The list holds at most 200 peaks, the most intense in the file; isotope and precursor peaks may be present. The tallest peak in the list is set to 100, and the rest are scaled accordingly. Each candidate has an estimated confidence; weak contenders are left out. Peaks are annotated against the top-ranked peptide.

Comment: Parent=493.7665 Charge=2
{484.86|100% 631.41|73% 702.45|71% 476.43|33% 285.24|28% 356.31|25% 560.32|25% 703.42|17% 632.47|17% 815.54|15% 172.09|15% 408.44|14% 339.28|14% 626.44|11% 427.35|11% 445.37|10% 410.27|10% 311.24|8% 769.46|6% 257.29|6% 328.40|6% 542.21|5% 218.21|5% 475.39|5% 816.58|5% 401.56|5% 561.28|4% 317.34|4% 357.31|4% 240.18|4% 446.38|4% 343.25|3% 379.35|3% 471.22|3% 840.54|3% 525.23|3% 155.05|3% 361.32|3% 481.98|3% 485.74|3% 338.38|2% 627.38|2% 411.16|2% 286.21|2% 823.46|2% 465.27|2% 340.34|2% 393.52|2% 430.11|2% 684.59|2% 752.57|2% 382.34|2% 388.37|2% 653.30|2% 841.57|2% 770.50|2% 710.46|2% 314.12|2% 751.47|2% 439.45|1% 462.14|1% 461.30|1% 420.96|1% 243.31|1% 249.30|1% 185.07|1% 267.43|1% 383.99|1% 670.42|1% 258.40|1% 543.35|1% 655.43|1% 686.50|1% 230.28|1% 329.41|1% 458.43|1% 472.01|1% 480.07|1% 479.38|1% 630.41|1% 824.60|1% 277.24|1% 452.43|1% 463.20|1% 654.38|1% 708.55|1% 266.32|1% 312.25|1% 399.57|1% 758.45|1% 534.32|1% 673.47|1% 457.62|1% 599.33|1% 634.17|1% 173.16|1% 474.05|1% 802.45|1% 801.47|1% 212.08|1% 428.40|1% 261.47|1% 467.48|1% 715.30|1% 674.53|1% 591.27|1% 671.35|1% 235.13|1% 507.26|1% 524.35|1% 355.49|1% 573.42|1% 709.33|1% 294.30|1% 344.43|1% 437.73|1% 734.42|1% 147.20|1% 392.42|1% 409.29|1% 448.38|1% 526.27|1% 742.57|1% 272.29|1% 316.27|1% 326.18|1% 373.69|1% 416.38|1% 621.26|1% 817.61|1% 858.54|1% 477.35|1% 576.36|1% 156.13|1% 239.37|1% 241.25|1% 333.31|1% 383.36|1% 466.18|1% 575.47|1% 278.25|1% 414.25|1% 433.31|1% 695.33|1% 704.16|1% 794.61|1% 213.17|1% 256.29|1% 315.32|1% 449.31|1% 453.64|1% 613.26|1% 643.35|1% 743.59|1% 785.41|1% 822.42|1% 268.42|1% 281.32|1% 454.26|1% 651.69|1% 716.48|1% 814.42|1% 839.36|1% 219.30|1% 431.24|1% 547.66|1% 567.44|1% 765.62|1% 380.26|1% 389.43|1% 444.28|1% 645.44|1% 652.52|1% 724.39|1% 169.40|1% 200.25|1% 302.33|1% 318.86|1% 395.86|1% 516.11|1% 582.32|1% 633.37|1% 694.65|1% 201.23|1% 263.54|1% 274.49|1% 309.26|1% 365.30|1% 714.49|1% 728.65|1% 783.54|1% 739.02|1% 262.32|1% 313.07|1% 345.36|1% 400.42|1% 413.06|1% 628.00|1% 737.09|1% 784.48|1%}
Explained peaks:
- b_2-NH3, 155.05
- b_2, 172.09
- y_2, 218.21
- a_3, 257.29
- b_3, 285.24
- y_3, 317.34
- a_4, 328.40
- b_4-H2O, 338.38
- b_4-NH3, 339.28
- b_4, 356.31
- b_4 13C, 357.31
- y_9++, 408.44
- b_5-NH3, 410.27
- b_5-NH3 13C, 411.16
- b_5, 427.35
- b_5 13C, 428.40
- y_5, 445.37
- y_5 13C, 446.38
- precursor-H2O++, 484.86
- b_6-NH3, 525.23
- b_6-NH3 13C, 526.27
- y_6, 560.32
- y_6 13C, 561.28
- y_7, 631.41
- y_7 13C, 632.47
- y_8, 702.45
- y_8 13C, 703.42
- b_9, 769.46
- b_9 13C, 770.50
- y_9, 815.54
- y_9 13C, 816.58
- b_10, 840.54
- b_10 13C, 841.57
Rank 1: GNLAADGAVAK
Certainty: 0.99
Elemental formula: C41H71N13O15
Theoretical neutral mass: 985.5193 Da
Precursor error: -0.8 ppm
Intensity explained: 71%
Cleavages seen: 8 of 10
Residues whose order the peaks leave open: G1-N2, G7-A8

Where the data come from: Species listed for the study: Bathymodiolus thermophilus and Bathymodiolus azoricus. The sample: material: gill tissue. The digest was prepared with trypsin. Fragment masses are of low resolution, good to about 0.5 m/z.